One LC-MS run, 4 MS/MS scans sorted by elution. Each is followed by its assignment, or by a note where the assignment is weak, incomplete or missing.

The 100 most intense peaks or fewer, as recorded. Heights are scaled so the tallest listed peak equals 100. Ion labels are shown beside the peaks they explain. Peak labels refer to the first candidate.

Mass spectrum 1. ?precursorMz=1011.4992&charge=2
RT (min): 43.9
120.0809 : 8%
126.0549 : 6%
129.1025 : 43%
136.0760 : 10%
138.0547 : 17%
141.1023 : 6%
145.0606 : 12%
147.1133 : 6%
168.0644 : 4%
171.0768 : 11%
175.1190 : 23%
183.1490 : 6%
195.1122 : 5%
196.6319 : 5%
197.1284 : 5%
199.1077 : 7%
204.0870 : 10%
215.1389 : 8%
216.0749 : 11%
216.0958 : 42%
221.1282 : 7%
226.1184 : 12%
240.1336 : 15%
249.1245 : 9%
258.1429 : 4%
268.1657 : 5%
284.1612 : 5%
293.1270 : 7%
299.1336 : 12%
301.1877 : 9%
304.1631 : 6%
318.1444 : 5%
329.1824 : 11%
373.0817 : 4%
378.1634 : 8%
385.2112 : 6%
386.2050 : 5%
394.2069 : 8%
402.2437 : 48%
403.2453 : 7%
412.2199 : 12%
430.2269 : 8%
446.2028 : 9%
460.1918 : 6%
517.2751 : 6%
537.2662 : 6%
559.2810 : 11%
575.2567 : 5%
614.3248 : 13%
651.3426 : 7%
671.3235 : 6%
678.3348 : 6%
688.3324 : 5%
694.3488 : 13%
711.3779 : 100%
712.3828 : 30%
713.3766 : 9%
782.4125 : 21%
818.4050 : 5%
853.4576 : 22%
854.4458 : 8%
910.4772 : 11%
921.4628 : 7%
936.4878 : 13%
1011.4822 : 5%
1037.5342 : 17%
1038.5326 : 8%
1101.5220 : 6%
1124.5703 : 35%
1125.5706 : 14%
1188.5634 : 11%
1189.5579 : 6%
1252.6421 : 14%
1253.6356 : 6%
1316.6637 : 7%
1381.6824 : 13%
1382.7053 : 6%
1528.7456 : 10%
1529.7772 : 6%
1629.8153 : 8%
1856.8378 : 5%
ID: unknown
Precursor neutral mass: 2020.984 Da

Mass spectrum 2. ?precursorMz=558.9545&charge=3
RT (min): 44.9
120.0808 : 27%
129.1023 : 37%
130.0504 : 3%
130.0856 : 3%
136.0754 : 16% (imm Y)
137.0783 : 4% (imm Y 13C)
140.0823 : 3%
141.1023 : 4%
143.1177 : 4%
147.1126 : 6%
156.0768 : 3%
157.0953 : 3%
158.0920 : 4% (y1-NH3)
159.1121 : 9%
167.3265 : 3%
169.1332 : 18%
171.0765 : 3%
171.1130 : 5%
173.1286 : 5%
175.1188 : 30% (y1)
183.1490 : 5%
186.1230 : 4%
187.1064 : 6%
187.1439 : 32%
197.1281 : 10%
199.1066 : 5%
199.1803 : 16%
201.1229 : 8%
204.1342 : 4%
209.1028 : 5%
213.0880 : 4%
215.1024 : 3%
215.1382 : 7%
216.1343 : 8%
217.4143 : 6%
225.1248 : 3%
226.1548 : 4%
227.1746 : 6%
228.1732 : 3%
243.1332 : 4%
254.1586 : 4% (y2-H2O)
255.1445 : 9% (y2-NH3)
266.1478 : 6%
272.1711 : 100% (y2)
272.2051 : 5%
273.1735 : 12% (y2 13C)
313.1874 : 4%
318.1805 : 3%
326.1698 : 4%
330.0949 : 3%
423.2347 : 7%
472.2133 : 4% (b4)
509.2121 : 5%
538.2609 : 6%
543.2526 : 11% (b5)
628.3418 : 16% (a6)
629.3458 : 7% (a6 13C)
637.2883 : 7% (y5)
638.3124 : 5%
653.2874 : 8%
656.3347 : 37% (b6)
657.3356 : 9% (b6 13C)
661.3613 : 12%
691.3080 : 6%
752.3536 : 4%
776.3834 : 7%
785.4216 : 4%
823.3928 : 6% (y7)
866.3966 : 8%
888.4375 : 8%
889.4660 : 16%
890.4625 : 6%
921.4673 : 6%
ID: EARDAIPVSVSYDPR (near certain, 99%)
Theoretical neutral mass: 1673.8373 Da
Precursor error: +2.6 ppm
Precursor neutral mass: 1673.842 Da
Termini: one end was not made by the enzyme

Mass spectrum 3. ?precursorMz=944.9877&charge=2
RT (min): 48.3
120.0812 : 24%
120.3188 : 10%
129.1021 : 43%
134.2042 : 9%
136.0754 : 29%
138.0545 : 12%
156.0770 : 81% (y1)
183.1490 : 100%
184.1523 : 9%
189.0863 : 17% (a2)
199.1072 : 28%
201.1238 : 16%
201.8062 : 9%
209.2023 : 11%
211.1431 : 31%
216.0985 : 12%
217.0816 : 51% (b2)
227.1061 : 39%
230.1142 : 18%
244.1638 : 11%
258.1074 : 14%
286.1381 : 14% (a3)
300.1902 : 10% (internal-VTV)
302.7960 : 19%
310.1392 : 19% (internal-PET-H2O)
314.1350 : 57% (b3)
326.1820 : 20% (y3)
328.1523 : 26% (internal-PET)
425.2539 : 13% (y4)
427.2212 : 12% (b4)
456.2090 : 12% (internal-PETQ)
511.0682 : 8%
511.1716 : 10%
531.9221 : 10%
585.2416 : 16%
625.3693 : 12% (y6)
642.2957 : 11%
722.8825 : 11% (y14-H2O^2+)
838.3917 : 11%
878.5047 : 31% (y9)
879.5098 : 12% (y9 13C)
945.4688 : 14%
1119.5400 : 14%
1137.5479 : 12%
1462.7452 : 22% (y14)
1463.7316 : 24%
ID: SEPIPETQEGPVTVVVAH (very likely, 90%)
Theoretical neutral mass: 1887.9578 Da
Precursor error: +1.6 ppm
Precursor neutral mass: 1887.961 Da
Termini: one end was not made by the enzyme

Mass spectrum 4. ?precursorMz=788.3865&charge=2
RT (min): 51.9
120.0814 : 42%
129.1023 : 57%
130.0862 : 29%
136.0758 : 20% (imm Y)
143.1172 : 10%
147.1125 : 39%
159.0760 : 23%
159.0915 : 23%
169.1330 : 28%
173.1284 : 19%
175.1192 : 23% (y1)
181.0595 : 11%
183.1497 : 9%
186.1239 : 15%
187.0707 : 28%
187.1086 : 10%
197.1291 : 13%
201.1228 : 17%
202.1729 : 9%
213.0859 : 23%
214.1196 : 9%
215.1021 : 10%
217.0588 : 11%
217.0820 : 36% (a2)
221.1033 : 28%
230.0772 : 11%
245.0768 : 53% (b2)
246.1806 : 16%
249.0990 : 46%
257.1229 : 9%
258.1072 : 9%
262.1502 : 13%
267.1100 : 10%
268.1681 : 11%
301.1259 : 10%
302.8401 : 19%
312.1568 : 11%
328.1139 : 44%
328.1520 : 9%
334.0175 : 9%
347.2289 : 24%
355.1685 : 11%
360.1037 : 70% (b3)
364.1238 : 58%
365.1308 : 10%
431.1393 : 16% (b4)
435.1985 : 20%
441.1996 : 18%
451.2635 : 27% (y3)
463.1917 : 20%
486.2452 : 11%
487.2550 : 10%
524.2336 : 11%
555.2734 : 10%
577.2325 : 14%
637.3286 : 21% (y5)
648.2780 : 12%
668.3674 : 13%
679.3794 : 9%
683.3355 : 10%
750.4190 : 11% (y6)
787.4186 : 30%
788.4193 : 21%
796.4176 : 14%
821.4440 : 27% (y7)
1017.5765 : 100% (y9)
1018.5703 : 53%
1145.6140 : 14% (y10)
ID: DEDAQPVALADIYR (near certain, 99%)
Theoretical neutral mass: 1574.7577 Da
Precursor error: +0.5 ppm
Precursor neutral mass: 1574.758 Da
Termini: one end was not made by the enzyme

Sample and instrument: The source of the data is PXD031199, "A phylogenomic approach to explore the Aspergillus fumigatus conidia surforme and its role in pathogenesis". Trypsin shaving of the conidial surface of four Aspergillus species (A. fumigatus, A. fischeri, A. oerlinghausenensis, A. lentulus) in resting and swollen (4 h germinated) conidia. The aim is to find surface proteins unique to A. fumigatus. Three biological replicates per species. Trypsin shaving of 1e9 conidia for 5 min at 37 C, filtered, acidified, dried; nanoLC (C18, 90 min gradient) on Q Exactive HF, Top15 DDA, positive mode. Recorded for this sample: material: conidial surface peptides (trypsin shaving); medium: potato dextrose agar. The protease here was trypsin. Measurements were performed with Q Exactive HF as the instrument.